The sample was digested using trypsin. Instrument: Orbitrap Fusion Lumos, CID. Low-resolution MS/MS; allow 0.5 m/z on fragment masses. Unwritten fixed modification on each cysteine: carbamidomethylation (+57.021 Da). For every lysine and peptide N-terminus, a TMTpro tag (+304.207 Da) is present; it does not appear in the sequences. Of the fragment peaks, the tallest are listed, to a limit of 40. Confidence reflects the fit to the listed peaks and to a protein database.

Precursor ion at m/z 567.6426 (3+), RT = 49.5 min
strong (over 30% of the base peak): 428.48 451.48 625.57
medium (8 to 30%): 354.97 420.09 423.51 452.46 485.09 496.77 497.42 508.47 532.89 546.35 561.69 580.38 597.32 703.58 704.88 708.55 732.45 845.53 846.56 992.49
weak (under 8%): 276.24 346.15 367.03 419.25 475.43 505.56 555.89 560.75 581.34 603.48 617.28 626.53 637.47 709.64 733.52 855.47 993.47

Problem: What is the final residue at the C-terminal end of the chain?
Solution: Residue: lysine (K).

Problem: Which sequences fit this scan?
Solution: DSLAACAAEGK
Posterior probability: 0.99
Close rivals: none in contention

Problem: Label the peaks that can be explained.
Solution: 354.97 [y4^2]; 451.48 [y1]; 452.46 [y1 iso1]; 508.47 [y2]; 597.32 [b9^2]; 625.57 [b10^2]; 637.47 [y3]; 708.55 [y4]; 709.64 [y4 iso1]

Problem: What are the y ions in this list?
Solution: y1, y2, y3 and y4.